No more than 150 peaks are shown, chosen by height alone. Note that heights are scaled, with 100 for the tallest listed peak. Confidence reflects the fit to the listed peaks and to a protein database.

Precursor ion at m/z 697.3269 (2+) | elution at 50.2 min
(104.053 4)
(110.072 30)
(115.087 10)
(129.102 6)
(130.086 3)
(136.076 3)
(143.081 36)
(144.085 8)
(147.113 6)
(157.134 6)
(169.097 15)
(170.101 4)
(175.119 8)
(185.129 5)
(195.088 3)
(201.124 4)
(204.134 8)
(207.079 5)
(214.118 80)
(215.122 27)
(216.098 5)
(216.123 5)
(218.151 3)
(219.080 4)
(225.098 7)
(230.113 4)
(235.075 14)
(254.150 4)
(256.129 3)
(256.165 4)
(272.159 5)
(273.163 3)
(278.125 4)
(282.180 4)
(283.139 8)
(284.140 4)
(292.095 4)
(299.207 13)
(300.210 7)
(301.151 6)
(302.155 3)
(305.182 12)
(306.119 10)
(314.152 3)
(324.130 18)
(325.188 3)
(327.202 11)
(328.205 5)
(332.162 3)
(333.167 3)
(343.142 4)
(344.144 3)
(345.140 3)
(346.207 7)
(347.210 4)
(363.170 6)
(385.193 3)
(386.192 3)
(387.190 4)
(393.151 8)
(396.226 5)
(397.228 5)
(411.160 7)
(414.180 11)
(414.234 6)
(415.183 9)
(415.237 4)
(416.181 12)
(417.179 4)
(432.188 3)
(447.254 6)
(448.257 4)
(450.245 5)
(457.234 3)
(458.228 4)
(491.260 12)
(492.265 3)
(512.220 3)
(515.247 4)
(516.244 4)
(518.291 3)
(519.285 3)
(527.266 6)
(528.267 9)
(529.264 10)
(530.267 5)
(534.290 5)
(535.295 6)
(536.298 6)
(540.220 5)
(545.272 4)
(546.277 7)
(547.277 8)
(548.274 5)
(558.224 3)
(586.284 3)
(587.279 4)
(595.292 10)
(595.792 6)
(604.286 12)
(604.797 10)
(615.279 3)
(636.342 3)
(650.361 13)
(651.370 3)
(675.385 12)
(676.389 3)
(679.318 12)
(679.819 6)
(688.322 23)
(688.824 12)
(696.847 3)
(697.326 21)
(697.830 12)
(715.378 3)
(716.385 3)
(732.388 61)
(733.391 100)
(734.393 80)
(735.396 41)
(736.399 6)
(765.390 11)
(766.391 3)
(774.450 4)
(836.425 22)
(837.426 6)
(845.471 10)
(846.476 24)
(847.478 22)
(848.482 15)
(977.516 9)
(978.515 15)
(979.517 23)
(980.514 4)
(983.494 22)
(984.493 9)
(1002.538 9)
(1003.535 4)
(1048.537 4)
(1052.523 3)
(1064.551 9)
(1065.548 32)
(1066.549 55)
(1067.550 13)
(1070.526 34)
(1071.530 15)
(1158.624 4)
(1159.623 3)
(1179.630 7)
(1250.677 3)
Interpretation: EGHSFADTVFGAR, probability 0.99
Modifications: none; Chemical formula: C61H88N18O20; Monoisotopic mass: 1392.6422 Da; Share of listed intensity explained: 21%; Cleavages seen: 7 of 12; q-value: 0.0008; Protein: NADPH-glutathione reductase (Pden_3669, A1B892); Measured neutral mass: 1392.639 Da; Residues whose order the peaks leave open: E1-H3, T8-V9, F10-A12
Peak annotations:
mz,ion
110.07,Imm-H
175.12,y1+
306.12,b3-H2O+
324.13,b3+
387.19,int. ADTV
393.15,b4-H2O+
411.16,b4+
450.25,y4+
540.22,b5-H2O+
558.22,b5+
595.29,y11-H2O++
595.79,y11-H2O++ 13C
650.36,y6+
651.37,y6+ 13C
688.32,parent-H2O++
688.82,parent-H2O++ 13C
697.33,parent++
697.83,parent++ 13C
765.39,y7+
766.39,y7+ 13C
836.43,y8+
837.43,y8+ 13C
983.49,y9+
984.49,y9+ 13C
1052.52,y10-H2O+
1070.53,y10+
1071.53,y10+ 13C

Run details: The specimen is from Paracoccus denitrificans SD1. Experimental condition: material: cells. Digestion enzyme: trypsin. For these measurements the instrument was Orbitrap Exploris 480 and fragmentation was done by HCD.